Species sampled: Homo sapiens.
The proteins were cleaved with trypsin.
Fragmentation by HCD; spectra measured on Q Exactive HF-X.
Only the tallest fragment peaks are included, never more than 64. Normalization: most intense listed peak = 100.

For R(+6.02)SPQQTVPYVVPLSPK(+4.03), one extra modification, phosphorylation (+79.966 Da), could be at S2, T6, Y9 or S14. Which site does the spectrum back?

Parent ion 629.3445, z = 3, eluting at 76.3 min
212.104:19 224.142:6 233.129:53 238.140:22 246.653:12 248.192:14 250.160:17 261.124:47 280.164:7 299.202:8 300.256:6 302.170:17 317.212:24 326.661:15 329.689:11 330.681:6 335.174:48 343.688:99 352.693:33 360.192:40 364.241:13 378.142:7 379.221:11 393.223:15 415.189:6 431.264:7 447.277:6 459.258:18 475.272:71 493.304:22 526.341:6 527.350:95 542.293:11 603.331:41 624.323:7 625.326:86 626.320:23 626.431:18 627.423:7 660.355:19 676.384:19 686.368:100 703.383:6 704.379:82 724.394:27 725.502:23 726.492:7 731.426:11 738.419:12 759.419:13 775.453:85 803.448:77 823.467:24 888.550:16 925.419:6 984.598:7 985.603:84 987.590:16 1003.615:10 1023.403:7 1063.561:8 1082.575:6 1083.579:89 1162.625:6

Judged by y_5 at 625.326, y_6 at 724.394 and y_7 at 823.467, the fit is to S14 and not to Y9. The signal assigned to y_5 at 625.326, b_6 at 704.379 and y_9 at 1083.579 is compatible with S14 and not with T6. On the basis of y_5 at 625.326, b_6 at 704.379 and y_9 at 1083.579, the site that fits is S14, not S2. The modification is on S14: R(+6.02)SPQQTVPYVVPLS(+79.97)PK(+4.03).

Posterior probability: 0.99
Ions assigned:
233.129  internal PY-CO
238.140  b_4++
248.192  y_2
250.160  b_2
261.124  internal PY
302.170  b_5++
317.212  y_3-H3PO4
343.688  b_6-H2O++
352.693  b_6++
360.192  internal VPY
378.142  internal PLS(+79.97)
393.223  b_7-H2O++
415.189  y_3
447.277  a_4
459.258  internal VPYV
475.272  b_4
493.304  y_9-H3PO4++
527.350  y_5-H3PO4
542.293  y_9++
603.331  b_5
625.326  y_5
676.384  a_6
686.368  b_6-H2O
704.379  b_6
724.394  y_6
775.453  a_7
803.448  b_7
823.467  y_7
888.550  y_8-H3PO4
985.603  y_9-H3PO4
1063.561  b_9
1083.579  y_9
1162.625  b_10